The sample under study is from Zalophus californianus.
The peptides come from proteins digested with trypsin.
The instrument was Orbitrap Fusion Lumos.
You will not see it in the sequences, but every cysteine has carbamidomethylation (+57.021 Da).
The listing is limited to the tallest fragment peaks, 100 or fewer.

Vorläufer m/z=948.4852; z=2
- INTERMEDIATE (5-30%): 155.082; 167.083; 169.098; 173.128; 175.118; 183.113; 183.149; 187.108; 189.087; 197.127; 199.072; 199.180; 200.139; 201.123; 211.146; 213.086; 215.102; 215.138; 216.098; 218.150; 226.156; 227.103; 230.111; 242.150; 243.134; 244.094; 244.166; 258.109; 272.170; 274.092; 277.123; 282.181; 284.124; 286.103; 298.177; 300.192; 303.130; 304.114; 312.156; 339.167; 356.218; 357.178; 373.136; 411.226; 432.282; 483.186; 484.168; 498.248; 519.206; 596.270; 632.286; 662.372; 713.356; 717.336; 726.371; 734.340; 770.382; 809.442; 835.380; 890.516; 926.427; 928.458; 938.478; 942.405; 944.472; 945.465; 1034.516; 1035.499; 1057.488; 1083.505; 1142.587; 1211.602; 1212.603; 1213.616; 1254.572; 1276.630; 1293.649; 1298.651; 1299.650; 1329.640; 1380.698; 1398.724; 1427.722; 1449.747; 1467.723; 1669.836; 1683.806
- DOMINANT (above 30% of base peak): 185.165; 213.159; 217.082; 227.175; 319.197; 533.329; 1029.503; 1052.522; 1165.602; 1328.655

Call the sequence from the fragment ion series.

Converting the precursor at m/z 948.4852 (2+) to neutral mass gives 1894.956 Da.

With water plus a proton (19.018) as the starting point, the y ladder from the C-terminus reads:
y2 218.150: +199.132 = a mass that would fit A + K
y3 319.197: +101.047 = T
y4 432.282: +113.085 = L/I
y5 533.329: +101.047 = T
y6 662.372: +129.043 = E
y7 809.442: +147.070 = F
y8 938.478: +129.036 = E
y9 1052.522: +114.044 = N
y10 1165.602: +113.080 = L/I
y11 1293.649: +128.047 = Q
y12 1380.698: +87.049 = S
y13 1467.723: +87.025 = S
y15 1683.806: +216.083 = a mass that would fit D + T, or E + S
Last y -> MH+ (whole peptide): 212.16 = a mass that would fit L/I + V

b series, N-terminal residue first, counted from a proton (1.007):
b2 213.159: +212.152 = a mass that would fit L/I + V
b3 300.192: +87.033 = S

The complement of y 1467.723 lies 129.06 from b 300.192: E

The steps fix {212.152}SESSQLNEFETLT{199.132}, where a mass stands for residues that they leave open. L stands for leucine or isoleucine, which have the same mass.

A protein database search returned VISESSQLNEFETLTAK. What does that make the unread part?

Gap 212.152 -> VI (212.152)
Gap 199.132 -> AK (199.132)
The whole peptide comes to 1894.952 Da, against 1894.956 measured.

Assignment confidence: 99%
Matched peaks: a2 (185.165), internal SE-CO (189.087), internal TL-H2O (197.127), internal SE-H2O (199.072), y2-H2O (200.139), y2-NH3 (201.123), b2 (213.159), internal TL (215.138), internal SQ (216.098), internal SE (217.082), y2 (218.150), internal QL (242.150), internal NE (244.094), b3-H2O (282.181), internal SES-H2O (286.103), b3 (300.192), internal SSQ (303.130), internal SES (304.114), y3 (319.197), internal LNE-H2O (339.167), internal LNE (357.178), b4-H2O (411.226), y4 (432.282), b5-H2O (498.248), y5 (533.329), y6 (662.372), b7-H2O (713.356), y7 (809.442), y8 (938.478), y9-H2O (1034.516), y9-NH3 (1035.499), y9 (1052.522), y10 (1165.602), y11-NH3 (1276.630), y11 (1293.649), y12 (1380.698), y13 (1467.723), y15 (1683.806)